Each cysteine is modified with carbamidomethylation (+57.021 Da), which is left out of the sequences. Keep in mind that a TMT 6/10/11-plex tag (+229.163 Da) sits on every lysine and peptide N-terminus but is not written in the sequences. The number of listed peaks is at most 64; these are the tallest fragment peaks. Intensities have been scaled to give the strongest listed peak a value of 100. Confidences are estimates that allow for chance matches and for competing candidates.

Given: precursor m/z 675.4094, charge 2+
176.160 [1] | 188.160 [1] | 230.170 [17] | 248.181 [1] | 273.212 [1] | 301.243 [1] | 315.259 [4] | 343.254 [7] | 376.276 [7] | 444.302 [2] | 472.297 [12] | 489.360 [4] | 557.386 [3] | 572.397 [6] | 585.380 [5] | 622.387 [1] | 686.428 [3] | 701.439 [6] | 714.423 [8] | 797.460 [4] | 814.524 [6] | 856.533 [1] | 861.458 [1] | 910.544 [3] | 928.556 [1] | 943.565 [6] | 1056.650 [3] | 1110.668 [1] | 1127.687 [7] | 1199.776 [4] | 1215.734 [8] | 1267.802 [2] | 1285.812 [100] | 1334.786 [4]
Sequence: LEIEM(ox)LK
Probability correct: 0.99
Alternative assignments: -
Modifications: oxidation on M5 | Molecular formula: C55[13C]8H110N10[15N]2O17S | Precursor error: +0.1 ppm | Protein match: Probable endonuclease 4 (nfo, P63537) | Species: Staphylococcus aureus | Observed mass: 1348.804 Da
Annotated peaks:
176.160 [1] unassigned | 188.160 [1] unassigned | 230.170 [17] intact tag | 248.181 [1] unassigned | 273.212 [1] unassigned | 301.243 [1] unassigned | 315.259 [4] a1 | 343.254 [7] b1 | 376.276 [7] y1 | 444.302 [2] a2 | 472.297 [12] b2 | 489.360 [4] y2 | 557.386 [3] a3 | 572.397 [6] y3-CH4SO | 585.380 [5] b3 | 622.387 [1] unassigned | 686.428 [3] a4 | 701.439 [6] y4-CH4SO | 714.423 [8] b4 | 797.460 [4] b5-CH4SO | 814.524 [6] y5-CH4SO | 856.533 [1] unassigned | 861.458 [1] b5 | 910.544 [3] b6-CH4SO | 928.556 [1] unassigned | 943.565 [6] y6-CH4SO | 1056.650 [3] unassigned | 1110.668 [1] unassigned | 1127.687 [7] unassigned | 1199.776 [4] unassigned | 1215.734 [8] unassigned | 1267.802 [2] unassigned | 1285.812 [100] unassigned | 1334.786 [4] unassigned

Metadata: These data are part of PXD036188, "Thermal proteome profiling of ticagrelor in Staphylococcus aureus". The specimen is from Staphylococcus aureus. Recorded for this sample: tmt mix: ticagrelor doses and temperatures (2D thermal proteome profiling). Cleaved with trypsin. For these measurements the instrument was Q Exactive.